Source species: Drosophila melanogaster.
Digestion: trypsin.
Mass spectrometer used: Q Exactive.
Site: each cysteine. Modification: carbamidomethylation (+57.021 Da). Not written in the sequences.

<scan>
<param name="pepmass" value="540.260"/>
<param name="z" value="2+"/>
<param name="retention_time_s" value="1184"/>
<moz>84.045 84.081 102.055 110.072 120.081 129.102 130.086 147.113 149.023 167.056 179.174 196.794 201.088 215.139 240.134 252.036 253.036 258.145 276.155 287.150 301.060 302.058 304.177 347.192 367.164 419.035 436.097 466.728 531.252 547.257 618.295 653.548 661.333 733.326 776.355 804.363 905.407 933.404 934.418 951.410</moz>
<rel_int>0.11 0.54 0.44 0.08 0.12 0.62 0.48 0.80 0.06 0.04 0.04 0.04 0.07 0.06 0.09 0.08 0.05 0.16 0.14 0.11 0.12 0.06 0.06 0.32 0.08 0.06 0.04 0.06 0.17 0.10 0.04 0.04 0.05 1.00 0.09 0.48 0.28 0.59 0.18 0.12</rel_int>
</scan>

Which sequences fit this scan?
FRNEADAEK
ID confidence: 0.99
Other contenders: none in contention

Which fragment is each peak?
E-H2O immonium at 84.045; K-NH3 immonium at 84.081; E immonium at 102.055; F immonium at 120.081; y1-H2O at 129.102; y1-NH3 at 130.086; y1 at 147.113; int. EA at 201.088; y2-H2O at 258.145; y2 at 276.155; b2-NH3 at 287.150; b2 at 304.177; y3 at 347.192; b6^2+ at 367.164; y8^2+ at 466.728; p-H2O^2+ at 531.252; b4 at 547.257; b5 at 618.295; b6 at 733.326; b7 at 804.363; a8 at 905.407; b8 at 933.404

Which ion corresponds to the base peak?
It is b6 at m/z 733.326: the first 6 residues (FRNEAD), charge 1+.

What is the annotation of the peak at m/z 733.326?
The peak at m/z 733.326 comes from b6, that is, the first 6 residues (FRNEAD), charge 1+.

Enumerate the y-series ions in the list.
y1, y2, y3 and y8.